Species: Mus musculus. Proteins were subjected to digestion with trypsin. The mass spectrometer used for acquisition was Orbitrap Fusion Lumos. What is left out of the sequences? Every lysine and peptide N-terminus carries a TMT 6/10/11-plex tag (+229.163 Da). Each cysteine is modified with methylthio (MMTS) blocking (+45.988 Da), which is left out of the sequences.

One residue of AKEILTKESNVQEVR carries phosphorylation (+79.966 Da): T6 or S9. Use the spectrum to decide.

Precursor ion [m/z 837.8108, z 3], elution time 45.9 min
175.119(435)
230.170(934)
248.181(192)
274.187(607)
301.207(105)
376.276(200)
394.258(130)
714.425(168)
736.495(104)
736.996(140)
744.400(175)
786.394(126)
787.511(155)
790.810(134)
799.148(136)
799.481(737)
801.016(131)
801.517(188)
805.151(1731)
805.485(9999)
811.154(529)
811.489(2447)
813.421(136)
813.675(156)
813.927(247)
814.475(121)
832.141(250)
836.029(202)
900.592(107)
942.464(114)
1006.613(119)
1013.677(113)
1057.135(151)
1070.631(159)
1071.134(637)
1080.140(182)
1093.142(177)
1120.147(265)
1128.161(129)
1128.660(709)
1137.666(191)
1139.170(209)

The site turns out to be S9: AKEILTKES(+79.97)NVQEVR. Modification at S9 explains b7^2 at 736.495 and b8^2 at 801.016; modification at T6 does not.

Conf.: confident, 99%
Labelled peaks: [(175.12, "y1"), (274.19, "y2"), (744.40, "y6"), (301.21, "b1"), (787.51, "b3"), (394.26, "b3^2"), (900.59, "b4"), (1013.68, "b5"), (736.50, "b7^2"), (801.02, "b8^2"), (813.42, "y7-H3PO4"), (942.46, "y8-H3PO4"), (1070.63, "b13-H3PO4^2"), (805.15, "p-H3PO4^3"), (832.14, "p-NH3^3"), (230.17, "whole tag"), (737.00, "b7^2 M+1"), (801.52, "b8^2 M+1")]